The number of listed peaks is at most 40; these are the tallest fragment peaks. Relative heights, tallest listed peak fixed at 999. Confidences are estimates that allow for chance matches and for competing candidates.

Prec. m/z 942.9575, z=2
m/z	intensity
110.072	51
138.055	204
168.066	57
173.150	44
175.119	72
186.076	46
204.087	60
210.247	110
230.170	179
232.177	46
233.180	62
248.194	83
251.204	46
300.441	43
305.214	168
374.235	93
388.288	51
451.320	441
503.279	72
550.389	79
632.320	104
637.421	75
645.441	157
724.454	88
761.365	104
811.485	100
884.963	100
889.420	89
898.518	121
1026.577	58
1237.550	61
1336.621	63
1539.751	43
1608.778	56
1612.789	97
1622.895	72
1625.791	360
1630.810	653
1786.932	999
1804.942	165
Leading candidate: (+304.21)-S(+79.97)EEEQSSSSVK(+304.21), 0.99
Modifications: a TMTpro tag on the N-terminus, phosphorylation on S1 and a TMTpro tag on K11
Elemental formula: C62[13C]14H128N15[15N]4O33P
Precursor mass error: -0.3 ppm
Matched intensity: 29%
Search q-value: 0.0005
Species: Homo sapiens
Residues the ladder does not order: S1-E4
Fragment annotation:
451.320,y1
550.389,y2
637.421,y3
724.454,y4
811.485,y5
898.518,y6
1026.577,y7
503.279,b2-H3PO4
632.320,b3-H3PO4
761.365,b4-H3PO4
889.420,b5-H3PO4
1237.550,b9-H3PO4
1336.621,b10-H3PO4
305.214,cleaved tag

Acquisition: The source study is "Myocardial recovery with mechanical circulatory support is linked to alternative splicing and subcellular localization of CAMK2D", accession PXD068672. This sample is of Homo sapiens origin. The sample: material: left ventricular myocardium. Peptides were produced with trypsin as the protease. Mass spectrometer used: Q Exactive HF-X. Peaks come from MaxQuant's processed lists, in which most multiply charged fragments are given as 1+.